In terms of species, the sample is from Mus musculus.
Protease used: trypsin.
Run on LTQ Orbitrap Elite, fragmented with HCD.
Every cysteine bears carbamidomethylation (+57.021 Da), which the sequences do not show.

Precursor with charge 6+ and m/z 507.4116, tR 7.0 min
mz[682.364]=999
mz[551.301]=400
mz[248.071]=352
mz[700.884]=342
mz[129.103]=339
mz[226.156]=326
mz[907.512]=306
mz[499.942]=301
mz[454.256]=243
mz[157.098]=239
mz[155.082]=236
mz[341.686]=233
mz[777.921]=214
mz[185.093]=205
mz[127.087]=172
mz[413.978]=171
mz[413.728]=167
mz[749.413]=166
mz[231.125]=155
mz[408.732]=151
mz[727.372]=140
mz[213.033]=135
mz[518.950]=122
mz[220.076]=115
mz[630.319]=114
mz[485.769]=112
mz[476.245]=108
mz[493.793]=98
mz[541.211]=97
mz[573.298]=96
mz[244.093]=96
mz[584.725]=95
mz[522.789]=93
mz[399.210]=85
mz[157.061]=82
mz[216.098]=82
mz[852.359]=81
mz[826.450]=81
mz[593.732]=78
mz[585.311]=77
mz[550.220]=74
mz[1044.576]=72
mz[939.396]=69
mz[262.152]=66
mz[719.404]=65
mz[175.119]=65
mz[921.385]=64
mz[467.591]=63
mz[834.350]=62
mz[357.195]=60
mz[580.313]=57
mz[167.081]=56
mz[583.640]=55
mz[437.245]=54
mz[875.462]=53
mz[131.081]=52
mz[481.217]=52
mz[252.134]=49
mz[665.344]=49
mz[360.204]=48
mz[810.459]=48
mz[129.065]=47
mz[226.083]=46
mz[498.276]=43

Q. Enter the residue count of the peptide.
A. Its length is 30 residues.

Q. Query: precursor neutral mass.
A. 3038.426 Da [(m/z − 1.00728) × 6].

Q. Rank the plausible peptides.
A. SCSQAGHAGSSSSPSPGPPMKHPKPSVHSR (0.99)

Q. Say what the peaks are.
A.
mz,ion
127.09,PG-CO internal
129.07,AG internal
155.08,PG internal
157.10,SP-CO internal
167.08,SP-H2O internal
175.12,y1
185.09,SP internal
216.10,SQ internal
220.08,a2
226.16,PK internal
248.07,b2
252.13,PGP internal
262.15,y2
341.69,y6++
357.20,PMK internal
399.21,y3
454.26,y8++
467.59,y12+++
498.28,y4
499.94,y13+++
518.95,y14+++
522.79,y9++
550.22,b12-H2O++
551.30,y15+++
580.31,y16+++
585.31,y5
593.73,b13-H2O++
665.34,y6-NH3
682.36,y6
700.88,y12++
719.40,PMKHPK internal
749.41,y13++
777.92,y14++
810.46,y7
826.45,y15++
907.51,y8
1044.58,y9